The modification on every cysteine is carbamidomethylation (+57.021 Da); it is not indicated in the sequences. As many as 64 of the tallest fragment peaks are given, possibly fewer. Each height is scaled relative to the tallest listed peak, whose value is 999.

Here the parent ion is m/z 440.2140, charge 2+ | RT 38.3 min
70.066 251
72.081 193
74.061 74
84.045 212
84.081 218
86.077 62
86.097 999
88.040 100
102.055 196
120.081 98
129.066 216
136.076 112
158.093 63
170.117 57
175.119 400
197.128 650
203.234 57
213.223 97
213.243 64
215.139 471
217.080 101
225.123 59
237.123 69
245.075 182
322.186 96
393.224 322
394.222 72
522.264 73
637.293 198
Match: EIDEAFR
Assignment confidence: firm, 99%
Alternatives: none found
Modifications: none | Precursor mass error: +0.1 ppm | Share of listed intensity explained: 62% | Bonds covered: 5 of 6 | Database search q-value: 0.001
Annotation:
imm. L/I: 86.097
a2: 215.139
y1: 175.119
y3: 393.224
imm. E-H2O: 84.045
y5: 637.293
a1: 102.055
int DE: 245.075
int DE-CO: 217.080
imm. D: 88.040
imm. F: 120.081
y2: 322.186
y4: 522.264
y1-NH3: 158.093
b2-H2O: 225.123

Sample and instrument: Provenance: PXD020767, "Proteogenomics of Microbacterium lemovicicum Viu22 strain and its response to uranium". Sample from Microbacterium sp. LEw-1055. Conditions of this sample: strain: Viu22. The protein sample was treated with trypsin for digestion. Instrument for these spectra: Q Exactive HF.